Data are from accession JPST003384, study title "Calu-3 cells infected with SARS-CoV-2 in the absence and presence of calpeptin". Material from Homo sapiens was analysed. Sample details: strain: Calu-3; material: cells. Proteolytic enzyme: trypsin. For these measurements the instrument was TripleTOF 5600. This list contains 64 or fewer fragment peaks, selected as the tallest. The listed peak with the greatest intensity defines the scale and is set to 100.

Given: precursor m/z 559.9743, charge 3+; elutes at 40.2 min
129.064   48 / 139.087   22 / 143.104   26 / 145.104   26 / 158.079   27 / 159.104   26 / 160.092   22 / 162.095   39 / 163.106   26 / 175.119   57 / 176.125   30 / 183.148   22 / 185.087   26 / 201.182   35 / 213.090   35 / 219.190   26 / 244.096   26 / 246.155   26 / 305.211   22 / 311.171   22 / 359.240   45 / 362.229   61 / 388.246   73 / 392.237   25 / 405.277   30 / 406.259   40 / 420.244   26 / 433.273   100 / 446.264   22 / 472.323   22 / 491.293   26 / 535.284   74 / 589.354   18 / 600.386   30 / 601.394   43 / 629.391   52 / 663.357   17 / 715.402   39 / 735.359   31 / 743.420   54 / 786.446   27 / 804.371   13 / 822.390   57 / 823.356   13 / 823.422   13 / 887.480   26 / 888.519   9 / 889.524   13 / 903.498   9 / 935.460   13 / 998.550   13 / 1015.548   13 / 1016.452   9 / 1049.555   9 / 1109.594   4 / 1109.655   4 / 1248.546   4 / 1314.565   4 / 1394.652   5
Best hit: (itraq8)-TEQQTADQLLAR
Confidence: 99%
Mods: an iTRAQ 8-plex tag on the N-terminus; Chemical formula: C63[13C]7H120N21[15N]O25; Calculated mass: 1676.9000 Da; Explained intensity: 22%; Cleavages seen: 10 of 11; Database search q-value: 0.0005; Order taken from the database: E2-Q3
Identified fragments: y1 at 175.12; y3 at 359.24; b1 at 406.26; y6 at 715.40; y5 at 600.39; y7 at 786.45; y2 at 246.16; y8 at 887.48; cleaved tag at 305.21; y4 at 472.32; b3 at 663.36; y9 at 1015.55